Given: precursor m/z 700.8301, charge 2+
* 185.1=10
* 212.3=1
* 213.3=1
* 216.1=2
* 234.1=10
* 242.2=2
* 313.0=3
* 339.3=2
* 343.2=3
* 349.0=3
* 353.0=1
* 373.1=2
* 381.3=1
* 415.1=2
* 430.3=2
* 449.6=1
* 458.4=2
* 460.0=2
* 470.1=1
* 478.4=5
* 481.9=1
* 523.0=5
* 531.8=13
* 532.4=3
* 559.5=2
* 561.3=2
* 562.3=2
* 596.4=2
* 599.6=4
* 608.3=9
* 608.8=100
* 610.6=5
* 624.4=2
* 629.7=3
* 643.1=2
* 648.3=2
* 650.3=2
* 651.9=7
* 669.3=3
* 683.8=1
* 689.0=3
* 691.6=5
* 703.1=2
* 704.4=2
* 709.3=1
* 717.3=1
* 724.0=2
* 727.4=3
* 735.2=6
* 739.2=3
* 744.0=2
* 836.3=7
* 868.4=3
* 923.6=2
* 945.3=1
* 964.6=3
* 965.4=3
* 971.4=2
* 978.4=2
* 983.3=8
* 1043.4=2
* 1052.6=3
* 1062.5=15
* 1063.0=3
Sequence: PSPGPETSAVEDSK, probability 99%
PTMs: none; Formula: C58H93N15O25; Error: -0.8 ppm; Share of listed intensity explained: 53%; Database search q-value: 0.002; Protein: Pleckstrin homology domain-containing family O member 2 (Plekho2, Q8K124); Residues: 210-223; Organism: Mus musculus; Residues the ladder does not order: P1-S2, P3-G4, P5-E6, T7-V10, S13-K14
Identified fragments: b2 185.1, y2 234.1, b4 339.3, y3 349.0, y10 2+ 531.8, y12 2+ 608.8, y8 836.3, b10 923.6, b11 1052.6, y10 1062.5

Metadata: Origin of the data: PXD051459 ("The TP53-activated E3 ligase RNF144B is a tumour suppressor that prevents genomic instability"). This one is from Mus musculus. Experimental condition: material: oncogene-expressing (E1A, HRas G12V) mouse embryonic fibroblasts; genotype: Rnf144b knockdown (shRNA); medium: DMEM with 10% FBS. Protease for the digest: trypsin. Note that the data were acquired on Orbitrap Eclipse with HCD fragmentation. Low-resolution MS/MS; allow 0.5 m/z on fragment masses.